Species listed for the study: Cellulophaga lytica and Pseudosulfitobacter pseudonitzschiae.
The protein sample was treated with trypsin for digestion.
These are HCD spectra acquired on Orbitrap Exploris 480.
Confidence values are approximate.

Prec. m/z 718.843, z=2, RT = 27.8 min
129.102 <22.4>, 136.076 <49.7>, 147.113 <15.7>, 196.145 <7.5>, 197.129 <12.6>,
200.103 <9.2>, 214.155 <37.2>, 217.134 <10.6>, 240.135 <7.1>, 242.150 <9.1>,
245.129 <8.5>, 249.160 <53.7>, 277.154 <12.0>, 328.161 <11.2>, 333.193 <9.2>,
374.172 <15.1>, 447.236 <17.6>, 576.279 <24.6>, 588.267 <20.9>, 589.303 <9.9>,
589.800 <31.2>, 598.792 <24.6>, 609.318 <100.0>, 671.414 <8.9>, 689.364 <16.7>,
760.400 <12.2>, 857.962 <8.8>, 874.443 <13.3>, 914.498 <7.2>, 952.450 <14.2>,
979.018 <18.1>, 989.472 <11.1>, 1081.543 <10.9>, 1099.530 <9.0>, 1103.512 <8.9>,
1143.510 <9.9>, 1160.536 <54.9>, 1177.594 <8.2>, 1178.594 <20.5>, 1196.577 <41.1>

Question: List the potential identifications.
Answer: LYGNDNAIENWK
Reliability: high
Other possibilities: none found

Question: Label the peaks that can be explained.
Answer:
129.10 → y1-H2O
136.08 → immonium Y
147.11 → y1
249.16 → a2
277.15 → b2
333.19 → y2
447.24 → y3
576.28 → y4
689.36 → y5
760.40 → y6
874.44 → y7
989.47 → y8
1103.51 → y9
1143.51 → y10-NH3
1160.54 → y10

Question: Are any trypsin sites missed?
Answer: Zero.

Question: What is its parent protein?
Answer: 3-keto-alpha-glucoside-1,2-lyase/3-keto-2-hydroxy-glucal hydratase domain-containing protein (Celly_1662, F0RAT0, Cellulophaga lytica), residues 59 to 70.

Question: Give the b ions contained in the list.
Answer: b2.